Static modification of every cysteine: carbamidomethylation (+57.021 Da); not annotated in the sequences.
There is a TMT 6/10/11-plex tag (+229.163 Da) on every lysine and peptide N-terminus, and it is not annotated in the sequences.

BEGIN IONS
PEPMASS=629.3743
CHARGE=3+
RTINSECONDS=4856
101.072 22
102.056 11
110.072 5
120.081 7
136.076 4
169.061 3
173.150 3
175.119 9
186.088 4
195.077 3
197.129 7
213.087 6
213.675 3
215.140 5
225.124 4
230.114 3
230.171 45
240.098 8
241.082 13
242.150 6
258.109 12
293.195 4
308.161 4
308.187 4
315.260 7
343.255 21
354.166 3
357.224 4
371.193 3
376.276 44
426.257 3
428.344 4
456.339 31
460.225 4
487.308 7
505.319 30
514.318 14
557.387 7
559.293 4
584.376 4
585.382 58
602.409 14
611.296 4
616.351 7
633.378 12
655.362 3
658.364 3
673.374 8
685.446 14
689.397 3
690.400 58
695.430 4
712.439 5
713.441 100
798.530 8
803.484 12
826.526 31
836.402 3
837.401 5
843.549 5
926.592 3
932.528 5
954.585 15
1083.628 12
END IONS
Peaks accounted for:
y1: 376.276
y2: 505.319
y3: 633.378
y4: 690.400
y5: 803.484
y6: 932.528
b1: 343.255
b2: 456.339
b3: 585.382
b4: 713.441
b5: 826.526
b6: 954.585
b7: 1083.628
y2-H2O: 487.308
y3-NH3: 616.351
y3-H2O++: 308.187
y4-NH3: 673.374
b4-H2O: 695.430
a1: 315.260
a2: 428.344
a3: 557.387
a4: 685.446
a5: 798.530
a6: 926.592
internal GQ: 186.088
internal EQ-CO: 230.114
internal EQ-H2O: 240.098
internal QL: 242.150
internal EQ: 258.109
internal LEQ: 371.193
immonium Q: 101.072
immonium E: 102.056
whole tag: 230.171
Proposed peptides: {"LLEQLQEIGQEK": "99%"}
Elemental formula: C78[13C]8H146N18[15N]2O26 | Calculated monoisotopic mass: 1885.0926 Da | Share of listed intensity explained: 79%

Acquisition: The sample analysed here came from Mus musculus. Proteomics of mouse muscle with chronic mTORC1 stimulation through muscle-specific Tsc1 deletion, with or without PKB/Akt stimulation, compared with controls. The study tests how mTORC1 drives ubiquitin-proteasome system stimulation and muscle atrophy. Conditions of this sample: material: skeletal muscle. The peptides come from proteins digested with trypsin. Measured on Q Exactive HF.